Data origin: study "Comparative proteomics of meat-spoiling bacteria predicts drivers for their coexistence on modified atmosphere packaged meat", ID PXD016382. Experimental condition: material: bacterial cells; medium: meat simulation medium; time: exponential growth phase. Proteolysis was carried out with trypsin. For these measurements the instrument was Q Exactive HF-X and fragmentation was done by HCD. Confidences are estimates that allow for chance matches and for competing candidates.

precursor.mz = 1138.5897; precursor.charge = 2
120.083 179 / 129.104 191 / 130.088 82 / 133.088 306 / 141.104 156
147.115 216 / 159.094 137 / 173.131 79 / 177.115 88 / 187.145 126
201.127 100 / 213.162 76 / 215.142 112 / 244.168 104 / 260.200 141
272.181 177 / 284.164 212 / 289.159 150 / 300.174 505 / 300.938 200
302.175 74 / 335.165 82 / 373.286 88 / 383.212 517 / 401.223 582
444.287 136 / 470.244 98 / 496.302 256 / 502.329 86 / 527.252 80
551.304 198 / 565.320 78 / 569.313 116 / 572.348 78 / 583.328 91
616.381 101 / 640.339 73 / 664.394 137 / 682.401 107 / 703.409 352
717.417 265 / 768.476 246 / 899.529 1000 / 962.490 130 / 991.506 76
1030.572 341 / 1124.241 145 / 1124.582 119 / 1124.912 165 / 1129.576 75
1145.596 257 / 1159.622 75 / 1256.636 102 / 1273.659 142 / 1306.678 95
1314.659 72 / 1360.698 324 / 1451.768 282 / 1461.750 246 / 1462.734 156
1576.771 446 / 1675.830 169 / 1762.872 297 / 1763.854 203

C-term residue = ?
K, that is, lysine.

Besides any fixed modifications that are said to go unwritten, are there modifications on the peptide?
No.

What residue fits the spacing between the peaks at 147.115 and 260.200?
Delta = 113.085; match: leucine or isoleucine (L/I) (residue mass 113.084).

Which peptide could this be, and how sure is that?
LWTISVDTSQDMPVSNEILK
Chance of being right: 0.99

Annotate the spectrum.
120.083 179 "?" / 129.104 191 "y1-H2O+" / 130.088 82 "y1-NH3+" / 133.088 306 "?" / 141.104 156 "?"
147.115 216 "y1+" / 159.094 137 "immonium W" / 173.131 79 "IS-CO internal" / 177.115 88 "?" / 187.145 126 "TI-CO internal"
201.127 100 "IS internal" / 213.162 76 "?" / 215.142 112 "TI internal" / 244.168 104 "?" / 260.200 141 "y2+"
272.181 177 "a2+" / 284.164 212 "PVS internal" / 289.159 150 "?" / 300.174 505 "b2+" / 300.938 200 "?"
302.175 74 "TIS internal" / 335.165 82 "?" / 373.286 88 "y3+" / 383.212 517 "b3-H2O+" / 401.223 582 "b3+"
444.287 136 "?" / 470.244 98 "?" / 496.302 256 "b4-H2O+" / 502.329 86 "y4+" / 527.252 80 "PVSNE internal"
551.304 198 "?" / 565.320 78 "?" / 569.313 116 "?" / 572.348 78 "?" / 583.328 91 "b5-H2O+"
616.381 101 "?" / 640.339 73 "PVSNEI internal" / 664.394 137 "?" / 682.401 107 "b6-H2O+" / 703.409 352 "y6+"
717.417 265 "?" / 768.476 246 "?" / 899.529 1000 "y8+" / 962.490 130 "?" / 991.506 76 "?"
1030.572 341 "y9+" / 1124.241 145 "?" / 1124.582 119 "?" / 1124.912 165 "?" / 1129.576 75 "parent-H2O++"
1145.596 257 "y10+" / 1159.622 75 "?" / 1256.636 102 "y11-NH3+" / 1273.659 142 "y11+" / 1306.678 95 "?"
1314.659 72 "?" / 1360.698 324 "y12+" / 1451.768 282 "?" / 1461.750 246 "y13+" / 1462.734 156 "?"
1576.771 446 "y14+" / 1675.830 169 "y15+" / 1762.872 297 "y16+" / 1763.854 203 "?"

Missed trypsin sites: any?
It has none.

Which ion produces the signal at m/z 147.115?
That peak, m/z 147.115, is y1+: the last residue (K), charge 1+.

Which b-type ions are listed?
b2 and b3.